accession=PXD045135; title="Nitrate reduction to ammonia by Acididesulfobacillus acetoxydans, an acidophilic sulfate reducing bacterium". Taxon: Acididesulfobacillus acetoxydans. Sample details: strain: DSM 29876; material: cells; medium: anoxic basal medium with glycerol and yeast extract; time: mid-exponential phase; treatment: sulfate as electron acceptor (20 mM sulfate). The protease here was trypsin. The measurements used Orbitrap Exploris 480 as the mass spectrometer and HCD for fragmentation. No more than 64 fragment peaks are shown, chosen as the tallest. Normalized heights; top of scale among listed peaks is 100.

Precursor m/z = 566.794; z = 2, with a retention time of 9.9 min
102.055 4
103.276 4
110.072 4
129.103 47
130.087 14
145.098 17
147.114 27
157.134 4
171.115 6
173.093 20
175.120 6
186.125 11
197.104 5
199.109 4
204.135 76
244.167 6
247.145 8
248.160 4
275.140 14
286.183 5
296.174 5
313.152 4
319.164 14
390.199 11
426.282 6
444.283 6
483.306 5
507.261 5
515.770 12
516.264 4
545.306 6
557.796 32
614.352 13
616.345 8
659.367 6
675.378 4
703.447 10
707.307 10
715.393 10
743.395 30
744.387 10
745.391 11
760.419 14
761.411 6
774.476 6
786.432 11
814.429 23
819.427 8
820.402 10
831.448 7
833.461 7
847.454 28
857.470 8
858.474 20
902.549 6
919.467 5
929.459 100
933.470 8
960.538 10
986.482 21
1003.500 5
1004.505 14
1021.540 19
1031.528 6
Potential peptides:
- GRVLGMEADGK	99%
Chemical formula: C46H81N15O16S
Monoisotopic mass: 1131.5706 Da
Cleavages seen: 9 of 10
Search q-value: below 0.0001
Source protein: Elongation factor G (DEACI_2069, A0A8S0VWZ4)
Protein positions: 605-615
Organism: Acididesulfobacillus acetoxydans
Precursor neutral mass: 1131.573 Da
Ions assigned: 102.055 E immonium | 129.103 y(1)-H2O | 130.087 y(1)-NH3 | 147.114 y(1) | 171.115 int. LG | 186.125 y(2)-H2O | 197.104 b(2)-NH3 | 204.135 y(2) | 296.174 b(3)-NH3 | 319.164 y(3) | 390.199 y(4) | 426.282 b(4) | 483.306 b(5) | 557.796 precursor-H2O(2+) | 614.352 b(6) | 707.307 y(7) | 715.393 a(7) | 743.395 b(7) | 786.432 a(8) | 814.429 b(8) | 820.402 y(8) | 919.467 y(9) | 929.459 b(9) | 986.482 b(10)